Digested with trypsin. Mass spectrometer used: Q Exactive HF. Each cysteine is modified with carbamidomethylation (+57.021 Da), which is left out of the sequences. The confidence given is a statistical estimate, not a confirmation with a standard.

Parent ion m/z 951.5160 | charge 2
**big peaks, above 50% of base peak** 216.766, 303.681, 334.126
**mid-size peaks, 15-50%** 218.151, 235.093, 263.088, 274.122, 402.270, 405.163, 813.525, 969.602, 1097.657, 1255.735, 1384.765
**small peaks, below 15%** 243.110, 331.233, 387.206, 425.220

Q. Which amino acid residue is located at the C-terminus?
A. K = lysine.

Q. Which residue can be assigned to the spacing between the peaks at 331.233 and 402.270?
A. The spacing comes out at 71.037. That corresponds to alanine (A), residue mass 71.037.

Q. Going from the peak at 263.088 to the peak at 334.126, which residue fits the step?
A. The gap is 71.038, which matches alanine (A), residue mass 71.037.

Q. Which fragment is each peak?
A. y(2) at 218.151 | a(2) at 235.093 | b(2) at 263.088 | int(MAA) at 274.122 | y(3) at 331.233 | b(3) at 334.126 | int(MAAI) at 387.206 | y(4) at 402.270 | b(4) at 405.163 | y(8) at 813.525 | y(10) at 969.602 | y(11) at 1097.657 | y(13) at 1255.735 | y(14) at 1384.765

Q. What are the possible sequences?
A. MMAAIESAQGVLNALAIAK, 0.99

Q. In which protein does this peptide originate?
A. Citrate lyase subunit beta (citE, A0AAX1K3W3), residues 124 to 142.